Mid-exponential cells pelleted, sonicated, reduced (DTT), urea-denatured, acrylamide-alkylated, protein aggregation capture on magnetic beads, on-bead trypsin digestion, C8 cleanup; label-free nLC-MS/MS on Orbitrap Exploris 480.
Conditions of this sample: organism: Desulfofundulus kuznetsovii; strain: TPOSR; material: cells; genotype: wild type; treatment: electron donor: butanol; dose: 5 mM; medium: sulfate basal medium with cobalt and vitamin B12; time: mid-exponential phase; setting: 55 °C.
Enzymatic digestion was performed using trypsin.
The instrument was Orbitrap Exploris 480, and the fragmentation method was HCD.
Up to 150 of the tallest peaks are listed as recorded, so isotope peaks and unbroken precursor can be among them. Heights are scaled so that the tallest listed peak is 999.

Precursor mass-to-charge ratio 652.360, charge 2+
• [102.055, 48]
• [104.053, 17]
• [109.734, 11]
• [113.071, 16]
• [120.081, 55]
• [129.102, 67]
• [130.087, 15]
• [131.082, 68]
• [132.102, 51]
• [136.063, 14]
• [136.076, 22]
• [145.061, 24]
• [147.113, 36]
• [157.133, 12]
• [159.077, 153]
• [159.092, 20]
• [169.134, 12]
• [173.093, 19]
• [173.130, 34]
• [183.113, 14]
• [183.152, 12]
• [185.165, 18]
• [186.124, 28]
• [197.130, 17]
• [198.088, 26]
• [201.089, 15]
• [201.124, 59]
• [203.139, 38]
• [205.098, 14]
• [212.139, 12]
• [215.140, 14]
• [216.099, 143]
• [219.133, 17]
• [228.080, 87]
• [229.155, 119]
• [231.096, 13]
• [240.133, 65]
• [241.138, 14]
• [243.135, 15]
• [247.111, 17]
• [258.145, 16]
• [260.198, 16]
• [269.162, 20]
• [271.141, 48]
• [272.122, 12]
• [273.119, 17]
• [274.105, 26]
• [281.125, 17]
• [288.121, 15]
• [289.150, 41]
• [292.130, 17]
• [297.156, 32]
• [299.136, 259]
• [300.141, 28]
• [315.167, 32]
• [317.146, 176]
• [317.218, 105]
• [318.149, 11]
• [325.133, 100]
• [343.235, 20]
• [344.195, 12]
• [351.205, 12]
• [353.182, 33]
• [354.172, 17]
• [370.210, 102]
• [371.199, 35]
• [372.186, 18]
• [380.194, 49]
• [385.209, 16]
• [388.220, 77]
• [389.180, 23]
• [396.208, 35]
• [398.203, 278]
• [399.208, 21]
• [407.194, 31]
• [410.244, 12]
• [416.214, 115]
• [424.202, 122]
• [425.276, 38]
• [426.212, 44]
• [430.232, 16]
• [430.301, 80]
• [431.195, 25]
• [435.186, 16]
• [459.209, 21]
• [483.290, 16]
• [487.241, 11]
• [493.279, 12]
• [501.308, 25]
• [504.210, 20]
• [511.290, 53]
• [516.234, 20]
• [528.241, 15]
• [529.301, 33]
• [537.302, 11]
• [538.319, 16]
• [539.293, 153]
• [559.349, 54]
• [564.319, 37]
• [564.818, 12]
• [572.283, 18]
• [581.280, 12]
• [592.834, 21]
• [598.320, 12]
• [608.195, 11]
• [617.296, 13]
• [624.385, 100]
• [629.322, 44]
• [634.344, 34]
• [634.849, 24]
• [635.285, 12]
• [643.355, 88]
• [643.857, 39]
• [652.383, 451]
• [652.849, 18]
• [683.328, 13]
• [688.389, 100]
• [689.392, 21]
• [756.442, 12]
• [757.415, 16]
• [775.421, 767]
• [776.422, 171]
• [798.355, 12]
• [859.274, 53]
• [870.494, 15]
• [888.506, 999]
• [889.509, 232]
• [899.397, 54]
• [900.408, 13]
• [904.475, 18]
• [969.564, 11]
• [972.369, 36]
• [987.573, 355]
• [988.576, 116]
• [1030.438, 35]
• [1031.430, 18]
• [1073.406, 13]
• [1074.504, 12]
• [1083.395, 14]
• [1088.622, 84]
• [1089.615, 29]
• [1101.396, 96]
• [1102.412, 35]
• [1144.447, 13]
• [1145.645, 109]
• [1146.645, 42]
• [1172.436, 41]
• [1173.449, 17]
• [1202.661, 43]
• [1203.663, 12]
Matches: {"TGGTVISEELGLK": "99%"}
Modified residues: none | Matched intensity: 63% | Bonds covered: 12 of 12 | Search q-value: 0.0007 | Observed mass: 1302.705 Da
Labelled peaks: 888.506 [y(8)]; 775.421 [y(7)]; 987.573 [y(9)]; 398.203 [b(5)-H2O]; 299.136 [b(4)-H2O]; 889.509 [y(8) iso1]; 317.146 [b(4)]; 776.422 [y(7) iso1]; 159.077 [b(2)]; 216.099 [b(3)]; 988.576 [y(9) iso1]; 416.214 [b(5)]; 1145.645 [y(11)]; 317.218 [y(3)]; 688.389 [y(6)]; 643.355 [parent-H2O^2]; 1088.622 [y(10)]; 430.301 [y(4)]; 388.220 [a(5)]; 131.082 [a(2)]; 129.102 [y(1)-H2O]; 240.133 [internal GTV-H2O]; 201.124 [internal TV]; 559.349 [y(5)]; 511.290 [b(6)-H2O]; 102.055 [Imm-E]; 1202.661 [y(12)]; 1146.645 [y(11) iso1]; 289.150 [a(4)]; 643.857 [parent-H2O^2 iso1]; 564.319 [y(11)-H2O^2]; 147.113 [y(1)]; 173.130 [internal TV-CO]; 529.301 [b(6)]; 315.167 [internal GGTV]; 300.141 [b(4)-H2O iso1]; 198.088 [b(3)-H2O]; 501.308 [a(6)]; 592.834 [y(12)-H2O^2]; 689.392 [y(6) iso1]; 459.209 [internal ISEE]; 399.208 [b(5)-H2O iso1]; 258.145 [internal GTV]; 260.198 [y(2)]; 757.415 [y(7)-H2O]; 870.494 [y(8)-H2O]; 243.135 [internal EL]; 130.087 [y(1)-NH3]; 241.138 [internal GTV-H2O iso1]; 183.113 [internal TV-H2O]; 215.140 [internal EL-CO]; 598.320 [b(7)-H2O]; 564.818 [y(11)-H2O^2 iso1]; 1203.663 [y(12) iso1]; 969.564 [y(9)-H2O]; 318.149 [b(4) iso1]